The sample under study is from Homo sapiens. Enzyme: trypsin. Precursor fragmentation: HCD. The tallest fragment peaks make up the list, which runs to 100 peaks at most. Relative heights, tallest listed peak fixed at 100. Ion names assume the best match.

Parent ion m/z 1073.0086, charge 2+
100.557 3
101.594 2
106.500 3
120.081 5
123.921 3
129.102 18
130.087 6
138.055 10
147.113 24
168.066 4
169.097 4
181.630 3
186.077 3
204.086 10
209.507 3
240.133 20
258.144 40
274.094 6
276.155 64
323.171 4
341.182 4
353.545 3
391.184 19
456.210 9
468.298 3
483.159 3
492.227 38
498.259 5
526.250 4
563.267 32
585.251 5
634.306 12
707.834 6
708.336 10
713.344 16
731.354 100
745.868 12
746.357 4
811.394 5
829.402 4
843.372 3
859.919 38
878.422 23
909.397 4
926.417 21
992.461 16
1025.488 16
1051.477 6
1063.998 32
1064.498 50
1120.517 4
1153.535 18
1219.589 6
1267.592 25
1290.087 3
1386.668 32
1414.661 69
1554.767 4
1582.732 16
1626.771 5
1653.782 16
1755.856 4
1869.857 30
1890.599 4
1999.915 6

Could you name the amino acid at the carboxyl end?
K = lysine.

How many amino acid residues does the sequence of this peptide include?
Its length is 19 residues.

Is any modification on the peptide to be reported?
Yes, it carries cyclisation to pyroglutamate on the N-terminus.

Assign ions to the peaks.
mz,ion
147.113,y1 +K
276.155,y2 +E
391.184,y3 +D
492.227,y4 +T
563.267,y5 +A
634.306,y6 +A
731.354,y7 +P
878.422,y8 +F
992.461,y9 +N
1120.517,y10 +Q
1219.589,y11 +V
745.868,y13++ +RD
859.919,y15++ +VE
526.250,b5
811.394,b7 +ER
926.417,b8 +D
1025.488,b9 +V
1153.535,b10 +Q
1267.592,b11 +N
1414.661,b12 +F
707.834,b12++
1582.732,b14 +PA
1653.782,b15 +A
1869.857,b17 +TD
129.102,y1-H2O
130.087,y1-NH3
258.144,y2-H2O
713.344,y7-H2O
909.397,b8-NH3
1386.668,a12
1063.998,p-H2O++
1064.498,p-NH3++
169.097,int. PA
240.133,int. PAA
341.182,int. PAAT
456.210,int. PAATD
585.251,int. PAATDE
120.081,immonium F
708.336,b12++ iso1

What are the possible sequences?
{"(pyro)-QISDVERDVQNFPAATDEK": "99%"}